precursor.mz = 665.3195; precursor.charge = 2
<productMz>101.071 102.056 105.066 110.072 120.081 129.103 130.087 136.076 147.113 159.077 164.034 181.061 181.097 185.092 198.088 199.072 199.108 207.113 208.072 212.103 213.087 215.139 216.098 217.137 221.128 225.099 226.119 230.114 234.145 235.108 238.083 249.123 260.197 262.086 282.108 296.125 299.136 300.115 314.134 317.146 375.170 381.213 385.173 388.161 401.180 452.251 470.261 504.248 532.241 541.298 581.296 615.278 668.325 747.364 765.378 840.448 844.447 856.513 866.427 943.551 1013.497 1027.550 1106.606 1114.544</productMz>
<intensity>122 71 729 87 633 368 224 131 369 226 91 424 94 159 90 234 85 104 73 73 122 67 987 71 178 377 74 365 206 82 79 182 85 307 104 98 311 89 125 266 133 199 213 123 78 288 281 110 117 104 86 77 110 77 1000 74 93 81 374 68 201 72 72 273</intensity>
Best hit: SQTFTPSEAFSK
Est. probability: 99%
Modified residues: none
Theoretical neutral mass: 1328.6248 Da
Matched intensity: 65%
Cleavages seen: 10 of 11
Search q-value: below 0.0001
Organism: Drosophila melanogaster
Observed mass: 1328.624 Da
Ion assignments:
101.071 → Imm-Q
102.056 → Imm-E
120.081 → Imm-F
129.103 → y1-H2O
130.087 → y1-NH3
147.113 → y1
181.097 → int. TP-H2O
185.092 → int. PS
198.088 → b2-H2O
199.072 → b2-NH3
199.108 → int. TP
207.113 → int. FS-CO
212.103 → int. QT-H2O
216.098 → b2
221.128 → int. TF-CO
230.114 → int. QT
234.145 → y2
235.108 → int. FS
249.123 → int. TF
296.125 → int. PSE-H2O
299.136 → b3-H2O
314.134 → int. PSE
317.146 → b3
381.213 → y3
385.173 → int. PSEA
452.251 → y4
532.241 → int. PSEAF
581.296 → y5
668.325 → y6
747.364 → y7-H2O
765.378 → y7
866.427 → y8
1013.497 → y9
1114.544 → y10

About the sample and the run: Sample from Drosophila melanogaster. Enzyme: trypsin. Fragmentation by HCD; spectra measured on Q Exactive.